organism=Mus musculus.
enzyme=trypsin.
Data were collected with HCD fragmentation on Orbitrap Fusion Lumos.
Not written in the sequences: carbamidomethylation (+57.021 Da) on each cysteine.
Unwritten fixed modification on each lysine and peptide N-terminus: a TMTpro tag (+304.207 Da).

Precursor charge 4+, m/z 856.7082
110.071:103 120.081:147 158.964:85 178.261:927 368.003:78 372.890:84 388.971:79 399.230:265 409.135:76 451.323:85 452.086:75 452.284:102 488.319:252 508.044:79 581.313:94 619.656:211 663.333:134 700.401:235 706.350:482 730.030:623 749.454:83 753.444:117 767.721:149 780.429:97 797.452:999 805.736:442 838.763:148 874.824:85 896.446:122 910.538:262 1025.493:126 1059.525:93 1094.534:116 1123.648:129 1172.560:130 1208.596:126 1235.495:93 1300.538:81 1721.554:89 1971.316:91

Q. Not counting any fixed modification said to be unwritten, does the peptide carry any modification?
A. No, none.

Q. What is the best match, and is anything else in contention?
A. FWEEEFHKDMEALNVLPPDVLTR
Confidence: almost certain, 99%

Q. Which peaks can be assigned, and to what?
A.
mz,ion
488.319,y4
700.401,y6
797.452,y7
399.230,y7++
910.538,y8
1123.648,y10
452.284,b1
896.446,b4
1025.493,b5
1172.560,b6
581.313,b8+++
619.656,b9+++
663.333,b10+++
706.350,b11+++
1094.534,b12++
730.030,b12+++
767.721,b13+++
805.736,b14+++
838.763,b15+++
780.429,y7-NH3
110.071,Imm-H
120.081,Imm-F

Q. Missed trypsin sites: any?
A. Cleavage was missed after K8, for a total of 1.

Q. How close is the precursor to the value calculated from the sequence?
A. A theoretical m/z of 856.7030 puts the error at +6.0 ppm.